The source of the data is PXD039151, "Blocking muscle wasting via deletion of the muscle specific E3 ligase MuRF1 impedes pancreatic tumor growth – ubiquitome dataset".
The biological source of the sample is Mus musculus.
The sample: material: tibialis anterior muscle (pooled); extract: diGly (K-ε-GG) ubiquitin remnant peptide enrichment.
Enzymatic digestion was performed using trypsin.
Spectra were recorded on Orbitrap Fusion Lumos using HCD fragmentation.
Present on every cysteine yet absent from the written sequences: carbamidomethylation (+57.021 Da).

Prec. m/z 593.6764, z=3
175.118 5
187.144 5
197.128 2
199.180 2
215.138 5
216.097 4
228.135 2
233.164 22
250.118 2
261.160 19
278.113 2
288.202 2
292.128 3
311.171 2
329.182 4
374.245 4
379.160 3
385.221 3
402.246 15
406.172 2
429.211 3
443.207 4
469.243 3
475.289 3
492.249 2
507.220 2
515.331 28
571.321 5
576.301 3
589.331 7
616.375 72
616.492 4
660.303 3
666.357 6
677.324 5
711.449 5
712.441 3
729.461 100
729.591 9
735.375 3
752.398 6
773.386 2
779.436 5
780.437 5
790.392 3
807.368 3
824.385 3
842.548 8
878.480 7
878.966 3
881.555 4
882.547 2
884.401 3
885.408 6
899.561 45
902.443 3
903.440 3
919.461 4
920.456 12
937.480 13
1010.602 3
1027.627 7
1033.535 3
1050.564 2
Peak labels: 175.118 (y1) | 288.202 (y2) | 402.246 (y3) | 515.331 (y4) | 616.375 (y5) | 729.461 (y6) | 842.548 (y7) | 899.561 (y8) | 1027.627 (y9) | 261.160 (b2) | 374.245 (b3) | 475.289 (b4) | 589.331 (b5) | 752.398 (b6) | 937.480 (b8) | 1050.564 (b9) | 385.221 (y3-NH3) | 711.449 (y6-H2O) | 712.441 (y6-NH3) | 881.555 (y8-H2O) | 882.547 (y8-NH3) | 1010.602 (y9-NH3) | 571.321 (b5-H2O) | 735.375 (b6-NH3) | 919.461 (b8-H2O) | 920.456 (b8-NH3) | 1033.535 (b9-NH3) | 233.164 (a2) | 187.144 (int. IT-CO) | 197.128 (int. IT-H2O) | 215.138 (int. IT) | 216.097 (int. TN) | 228.135 (int. LN) | 250.118 (int. NY-CO) | 278.113 (int. NY) | 292.128 (int. YQ) | 311.171 (int. ITN-H2O) | 329.182 (int. ITN) | 379.160 (int. TNY) | 406.172 (int. NYQ) | 492.249 (int. ITNY) | 507.220 (int. TNYQ)
Peptide candidates:
  FLITNYQGILTLNIR | 0.99
Elemental formula: C83H135N21O22
Intensity explained: 84%
Cleavages seen: 13 of 14
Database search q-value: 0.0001
Protein's organism: Mus musculus
Measured neutral mass: 1778.007 Da
Stretches of unproven order: F1-L2